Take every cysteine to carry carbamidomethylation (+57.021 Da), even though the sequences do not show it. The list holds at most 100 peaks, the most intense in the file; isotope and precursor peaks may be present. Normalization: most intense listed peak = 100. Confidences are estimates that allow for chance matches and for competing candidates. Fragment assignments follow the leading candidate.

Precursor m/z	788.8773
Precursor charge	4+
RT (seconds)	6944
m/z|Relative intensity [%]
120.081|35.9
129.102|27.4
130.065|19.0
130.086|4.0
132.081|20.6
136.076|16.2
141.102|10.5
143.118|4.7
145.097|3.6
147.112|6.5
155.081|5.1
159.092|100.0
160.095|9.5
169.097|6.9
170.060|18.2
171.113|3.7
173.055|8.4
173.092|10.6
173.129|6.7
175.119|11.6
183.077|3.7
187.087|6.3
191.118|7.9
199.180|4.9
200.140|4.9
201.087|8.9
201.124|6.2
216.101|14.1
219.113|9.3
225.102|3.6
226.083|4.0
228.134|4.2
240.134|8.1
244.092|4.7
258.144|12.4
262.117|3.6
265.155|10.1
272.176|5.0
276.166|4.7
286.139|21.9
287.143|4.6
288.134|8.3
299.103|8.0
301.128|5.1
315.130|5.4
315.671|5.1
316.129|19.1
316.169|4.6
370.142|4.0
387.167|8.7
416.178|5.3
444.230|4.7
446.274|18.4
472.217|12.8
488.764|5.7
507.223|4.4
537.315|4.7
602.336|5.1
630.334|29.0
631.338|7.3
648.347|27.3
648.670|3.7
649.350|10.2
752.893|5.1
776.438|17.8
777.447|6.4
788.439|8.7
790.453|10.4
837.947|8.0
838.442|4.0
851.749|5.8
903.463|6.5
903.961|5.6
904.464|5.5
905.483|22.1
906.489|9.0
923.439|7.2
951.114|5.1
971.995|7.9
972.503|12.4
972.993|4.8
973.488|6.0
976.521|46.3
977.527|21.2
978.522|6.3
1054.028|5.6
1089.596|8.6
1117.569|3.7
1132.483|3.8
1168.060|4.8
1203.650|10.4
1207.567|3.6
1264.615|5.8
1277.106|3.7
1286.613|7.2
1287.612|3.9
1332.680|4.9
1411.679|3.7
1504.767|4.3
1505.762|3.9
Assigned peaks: 120.08 Imm-F, 136.08 Imm-Y, 143.12 int. GL-CO, 145.10 int. TA-CO, 155.08 int. TA-H2O, 159.09 Imm-W, 160.10 Imm-W isotope, 171.11 int. GL, 173.06 b2, 173.09 int. TA, 175.12 y1, 183.08 int. EA-H2O, 191.12 int. AF-CO, 200.14 int. NI-CO, 201.09 int. EA, 219.11 int. AF, 226.08 int. EN-H2O, 228.13 int. NI, 244.09 int. EN, 258.14 a3, 262.12 int. FN, 276.17 y2, 286.14 b3, 287.14 b3 isotope, 288.13 int. WE-CO, 301.13 int. YH, 315.13 int. AEN, 315.67 y5-H2O^2, 316.13 int. WE, 316.17 y5-NH3^2, 387.17 int. WEA, 416.18 int. TAEN, 446.27 y4, 472.22 b4, 488.76 y8^2, 602.34 y10^2, 630.33 y5-H2O, 631.34 y5-H2O isotope, 648.35 y5, 649.35 y5 isotope, 752.89 y13^2, 776.44 y6, 777.45 y6 isotope, 837.95 y15^2, 838.44 y15^2 isotope, 903.46 y16^2, 903.96 y16^2 isotope, 904.46 y16^2 2nd isotope, 905.48 y7, 906.49 y7 isotope, 972.00 y17^2, 972.50 y17^2 isotope, 976.52 y8, 977.53 y8 isotope, 978.52 y8 2nd isotope, 1089.60 y9, 1203.65 y10, 1332.68 y11, 1504.77 y13, 1505.76 y13 isotope
Peptide: DGLWEAFNNYHMGITAENIAEKW(+15.99)GITR
How sure: 45%
Next best: DGLWEAFNNYHMGITAENIAEKW(+15.99)GLTR (prob. 45%)
Mass alone cannot separate the I and L versions.

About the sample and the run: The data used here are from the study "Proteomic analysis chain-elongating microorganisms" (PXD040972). Cell pellets lysed by bead beating in TEAB/NaDOC/B-PER, TCA precipitation, reduction, alkylation, trypsin digestion, HLB SPE; nanoLC C18 (EASY-nLC 1200) with Q Exactive Plus Orbitrap, DDA top 10, label-free quantification. Sample conditions: organism: Clostridium kluyveri-dominated enrichment culture; material: cell pellet; medium: mineral medium. Digestion enzyme: trypsin. MS2 fragmentation method: HCD.